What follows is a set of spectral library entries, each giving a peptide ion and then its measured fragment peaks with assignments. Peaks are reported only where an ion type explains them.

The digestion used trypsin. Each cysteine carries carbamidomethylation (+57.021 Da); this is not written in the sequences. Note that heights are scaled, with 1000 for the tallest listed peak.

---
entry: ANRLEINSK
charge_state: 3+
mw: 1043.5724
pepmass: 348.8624
msms:
  86.096: 81  # L/I immonium
  147.111: 83  # y1
  234.143: 130  # y2
  325.164: 55  # b3-17
  342.192: 115  # b3
  427.275: 80  # a4
  444.253: 283  # y4-17
  455.269: 136  # b4
  461.273: 277  # y4
  478.265: 67  # y8-18^2
  556.315: 62  # a5
  567.282: 108  # b5-17
  572.299: 98  # y5-18
  584.313: 352  # b5
  590.325: 122  # y5
  703.394: 84  # y6
  859.496: 137  # y7
  956.529: 80  # y8-17
  973.540: 533  # y8
  1044.579: 1000  # p
Confidence: 0.99

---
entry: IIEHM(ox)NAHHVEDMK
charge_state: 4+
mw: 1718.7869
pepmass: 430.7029
msms:
  86.099: 677  # L/I immonium
  110.072: 282  # H immonium
  129.103: 448  # y1-18
  130.088: 127  # y1-17
  147.112: 301  # y1
  199.179: 242  # a2
  278.151: 1000  # y2
  379.680: 83  # y6^2
  380.193: 123  # int(IEH)
  481.202: 238  # int(HVED)
  498.542: 108  # y12^3
  522.213: 96  # y4
  621.290: 202  # y5
  1227.526: 107  # y10
  1364.572: 159  # y11
  1475.626: 390  # y12-18
  1542.693: 176  # y13-64
  1606.707: 601  # y13
Confidence: 0.99